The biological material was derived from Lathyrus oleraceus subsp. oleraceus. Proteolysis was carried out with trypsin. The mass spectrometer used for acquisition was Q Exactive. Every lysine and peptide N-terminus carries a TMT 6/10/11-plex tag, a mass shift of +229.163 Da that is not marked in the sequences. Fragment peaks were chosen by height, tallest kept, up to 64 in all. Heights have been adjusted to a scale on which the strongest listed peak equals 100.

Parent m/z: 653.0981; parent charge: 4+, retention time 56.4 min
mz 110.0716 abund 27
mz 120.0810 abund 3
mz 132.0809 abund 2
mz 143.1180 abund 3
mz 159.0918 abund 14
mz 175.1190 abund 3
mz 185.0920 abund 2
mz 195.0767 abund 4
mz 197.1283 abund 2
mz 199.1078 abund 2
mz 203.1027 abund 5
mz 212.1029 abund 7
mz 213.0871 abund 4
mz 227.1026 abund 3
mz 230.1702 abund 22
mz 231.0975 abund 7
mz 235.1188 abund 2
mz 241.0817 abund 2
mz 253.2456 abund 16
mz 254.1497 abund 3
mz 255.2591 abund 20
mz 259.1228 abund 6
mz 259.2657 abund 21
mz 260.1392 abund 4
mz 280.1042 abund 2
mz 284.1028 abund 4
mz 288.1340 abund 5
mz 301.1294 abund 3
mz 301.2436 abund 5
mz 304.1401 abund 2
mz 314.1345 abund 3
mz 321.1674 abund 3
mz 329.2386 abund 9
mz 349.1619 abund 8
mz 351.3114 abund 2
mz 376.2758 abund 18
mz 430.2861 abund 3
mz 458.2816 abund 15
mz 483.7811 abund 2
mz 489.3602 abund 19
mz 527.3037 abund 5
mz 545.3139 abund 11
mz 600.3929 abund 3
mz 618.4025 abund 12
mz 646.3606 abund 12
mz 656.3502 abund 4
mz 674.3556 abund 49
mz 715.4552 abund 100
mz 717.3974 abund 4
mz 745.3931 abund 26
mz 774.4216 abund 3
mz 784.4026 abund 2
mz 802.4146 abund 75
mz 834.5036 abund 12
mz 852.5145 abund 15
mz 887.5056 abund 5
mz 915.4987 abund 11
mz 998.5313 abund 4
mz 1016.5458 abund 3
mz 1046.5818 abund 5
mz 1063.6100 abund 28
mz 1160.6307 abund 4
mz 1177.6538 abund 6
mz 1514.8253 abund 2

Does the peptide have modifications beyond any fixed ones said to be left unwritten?
The answer is no.

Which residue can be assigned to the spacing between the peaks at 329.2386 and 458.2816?
The step is 129.0430; glutamate (E) has residue mass 129.0426 and matches it.

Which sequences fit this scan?
  VESEAGLTETWNPNHPELK | 0.99

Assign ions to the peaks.
H immonium = 110.0716, W immonium = 159.0918, int(PE-CO) = 199.1078, int(TE-CO) = 203.1027, int(NP) = 212.1029, int(TE-H2O) = 213.0871, int(PE) = 227.1026, whole tag = 230.1702, int(TE) = 231.0975, int(HP) = 235.1188, int(TW-CO) = 260.1392, int(TW) = 288.1340, int(WN) = 301.1294, a1 = 301.2436, b1 = 329.2386, int(PNH) = 349.1619, y1 = 376.2758, a2 = 430.2861, b2 = 458.2816, y6++ = 483.7811, y2 = 489.3602, b3-H2O = 527.3037, b3 = 545.3139, y3-H2O = 600.3929, y3 = 618.4025, a4 = 646.3606, b4-H2O = 656.3502, b4 = 674.3556, y4 = 715.4552, a5 = 717.3974, b5 = 745.3931, a6 = 774.4216, b6-H2O = 784.4026, b6 = 802.4146, y5-H2O = 834.5036, y5 = 852.5145, a7 = 887.5056, b7 = 915.4987, b8-H2O = 998.5313, b8 = 1016.5458, y7-NH3 = 1046.5818, y7 = 1063.6100, y8-NH3 = 1160.6307, y8 = 1177.6538

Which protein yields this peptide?
Legumin J (LEGJ, P05692, Pisum sativum), residues 47 to 65 (shared; other genes: 4).

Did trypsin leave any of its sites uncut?
No missed cleavages.